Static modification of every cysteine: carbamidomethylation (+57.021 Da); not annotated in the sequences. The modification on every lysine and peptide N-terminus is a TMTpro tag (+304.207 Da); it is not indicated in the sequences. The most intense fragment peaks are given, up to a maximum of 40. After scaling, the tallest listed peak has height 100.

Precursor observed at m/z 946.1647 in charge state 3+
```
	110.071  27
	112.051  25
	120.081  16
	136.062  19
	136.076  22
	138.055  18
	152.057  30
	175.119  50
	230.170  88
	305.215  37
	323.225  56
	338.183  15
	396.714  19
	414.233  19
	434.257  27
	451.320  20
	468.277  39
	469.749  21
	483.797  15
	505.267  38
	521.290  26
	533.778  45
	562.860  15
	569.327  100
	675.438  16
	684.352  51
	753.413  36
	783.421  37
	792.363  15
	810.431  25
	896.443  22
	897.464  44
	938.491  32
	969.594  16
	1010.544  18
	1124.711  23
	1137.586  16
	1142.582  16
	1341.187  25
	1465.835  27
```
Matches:
1) ESYVNLCSNPEDKLQIYR [high]
Chemical formula: C112[13C]14H200N28[15N]4O39S
Calculated monoisotopic mass: 2835.4722 Da
Precursor error: +0.0 ppm
Matched intensity: 33%
Bonds covered: 10 of 17
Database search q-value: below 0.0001
Protein match: Cullin-5 (CUL5, Q93034)
Taxon: Homo sapiens
Observed mass: 2835.472 Da
Stretches of unproven order: C7-N9, P10-D12, K13-I16
Matched peaks: Imm-Y = 136.076, y1 = 175.119, tag ion = 305.215, y2 = 338.183, b1 = 434.257, b2 = 521.290, y6(2+) = 562.860, b3 = 684.352, b4 = 783.421, b5 = 897.464, b6 = 1010.544, y6 = 1124.711, y9 = 1465.835

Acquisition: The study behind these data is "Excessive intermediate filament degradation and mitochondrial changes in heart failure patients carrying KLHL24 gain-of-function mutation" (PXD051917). The sample analysed here came from Homo sapiens. The digesting enzyme was trypsin. How were the spectra acquired? On Orbitrap Exploris 480, using HCD.